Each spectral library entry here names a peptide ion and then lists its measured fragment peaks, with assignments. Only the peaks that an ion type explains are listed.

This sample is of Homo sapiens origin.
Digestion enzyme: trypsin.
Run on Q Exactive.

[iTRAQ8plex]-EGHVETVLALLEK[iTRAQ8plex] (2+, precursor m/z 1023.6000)
110.0716 100 H immonium
305.2093 21 whole tag
434.2519 35 b1
451.3164 52 y1
479.2481 16 b6^2
491.2752 21 b2
528.7847 15 b7^2
585.3256 15 b8^2
600.3373 22 a3
620.8464 16 b9^2
628.3317 47 b3
727.3992 18 b4
856.4385 16 b5
ID confidence: 99%